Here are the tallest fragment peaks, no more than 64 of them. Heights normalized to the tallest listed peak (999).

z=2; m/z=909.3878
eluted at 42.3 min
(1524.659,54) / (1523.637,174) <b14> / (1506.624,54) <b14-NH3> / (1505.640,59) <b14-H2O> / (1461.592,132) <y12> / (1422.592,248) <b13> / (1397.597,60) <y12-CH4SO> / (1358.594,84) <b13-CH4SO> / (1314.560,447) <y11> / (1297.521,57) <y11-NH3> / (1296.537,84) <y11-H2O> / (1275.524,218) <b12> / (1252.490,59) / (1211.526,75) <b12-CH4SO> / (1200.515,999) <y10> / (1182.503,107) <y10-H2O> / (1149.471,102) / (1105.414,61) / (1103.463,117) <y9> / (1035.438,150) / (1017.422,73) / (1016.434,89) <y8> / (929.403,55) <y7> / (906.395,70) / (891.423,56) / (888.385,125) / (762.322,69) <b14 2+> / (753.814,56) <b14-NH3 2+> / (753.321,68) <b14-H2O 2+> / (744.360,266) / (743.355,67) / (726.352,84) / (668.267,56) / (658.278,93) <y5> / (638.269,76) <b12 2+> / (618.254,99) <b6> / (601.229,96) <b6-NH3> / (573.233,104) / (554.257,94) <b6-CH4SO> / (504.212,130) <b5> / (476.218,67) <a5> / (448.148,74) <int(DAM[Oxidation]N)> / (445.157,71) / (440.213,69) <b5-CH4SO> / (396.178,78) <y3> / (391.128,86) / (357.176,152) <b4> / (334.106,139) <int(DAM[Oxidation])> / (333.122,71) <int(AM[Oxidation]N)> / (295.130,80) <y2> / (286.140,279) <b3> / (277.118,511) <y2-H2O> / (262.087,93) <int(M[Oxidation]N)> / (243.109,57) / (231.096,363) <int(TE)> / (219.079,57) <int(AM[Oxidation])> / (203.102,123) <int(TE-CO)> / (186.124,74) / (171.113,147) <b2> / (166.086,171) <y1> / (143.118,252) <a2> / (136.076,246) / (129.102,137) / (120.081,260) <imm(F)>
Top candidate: GIDAM[Oxidation]NPSSRDDFTEF
Confidence: firm
Formula: C76H112N20O30S
Theoretical neutral mass: 1816.7574 Da
Intensity explained: 77%
Backbone bonds with an ion: 13 of 15
Protein: Eukaryotic translation initiation factor 3 subunit J (EIF3J, O75822)
Order taken from the database: G1-I2, R10-D11

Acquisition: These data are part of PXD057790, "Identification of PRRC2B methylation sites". The material is from Homo sapiens. Conditions of this sample: strain: HEK 293T; extract: chymotrypsin digest. Proteolytic enzyme: chymotrypsin. MS/MS on Q Exactive, fragmentation by HCD.